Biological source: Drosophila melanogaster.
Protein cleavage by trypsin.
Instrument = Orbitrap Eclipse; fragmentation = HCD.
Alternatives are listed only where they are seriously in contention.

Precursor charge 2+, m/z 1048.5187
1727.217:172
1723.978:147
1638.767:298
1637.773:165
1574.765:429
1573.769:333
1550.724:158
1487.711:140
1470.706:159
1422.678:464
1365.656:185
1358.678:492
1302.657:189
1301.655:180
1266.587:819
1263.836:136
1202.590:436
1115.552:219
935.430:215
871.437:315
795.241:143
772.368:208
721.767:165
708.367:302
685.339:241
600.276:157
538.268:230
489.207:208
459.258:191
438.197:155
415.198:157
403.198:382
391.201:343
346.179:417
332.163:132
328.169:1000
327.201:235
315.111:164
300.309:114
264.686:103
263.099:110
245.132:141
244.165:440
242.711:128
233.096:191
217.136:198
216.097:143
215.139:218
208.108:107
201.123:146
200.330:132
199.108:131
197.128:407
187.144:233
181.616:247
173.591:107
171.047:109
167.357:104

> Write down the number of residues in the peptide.
The peptide is 18 residues long.

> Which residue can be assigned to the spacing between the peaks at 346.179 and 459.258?
The separation is 113.079, consistent with leucine or isoleucine (L/I) at residue mass 113.084.

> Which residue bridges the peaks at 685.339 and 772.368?
Taking the difference yields 87.029, in agreement with serine (S), residue mass 87.032.

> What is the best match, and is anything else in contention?
ITMLSQGVSMLYSFFM[Oxidation]PK
Conf.: 0.99
Not ruled out: none close

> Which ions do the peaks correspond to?
a2 (187.14); b2-H2O (197.13); internal LS (201.12); b2 (215.14); internal SQ (216.10); internal ML-CO (217.14); internal TM (233.10); y2 (244.17); internal ML (245.13); y3-CH4SO (327.20); b3-H2O (328.17); internal MLS (332.16); b3 (346.18); y3 (391.20); b4 (459.26); y4 (538.27); y5 (685.34); y6-CH4SO (708.37); y6 (772.37); y7-CH4SO (871.44); y7 (935.43); y9-CH4SO (1115.55); y10-CH4SO (1202.59); y10 (1266.59); y11-CH4SO (1301.66); y11-CH4SO iso1 (1302.66); y12-CH4SO (1358.68); y11 (1365.66); y12 (1422.68); y13 (1550.72); y14-CH4SO (1573.77); y14-CH4SO iso1 (1574.77); y14 (1637.77); y14 iso1 (1638.77)

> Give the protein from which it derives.
E1 ubiquitin-activating enzyme (Uba1, Q8T0L3), residues 1120 to 1137.

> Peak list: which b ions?
b2, b3 and b4.

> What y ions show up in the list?
y2, y3, y4, y5, y6, y7, y10, y11, y12, y13 and y14.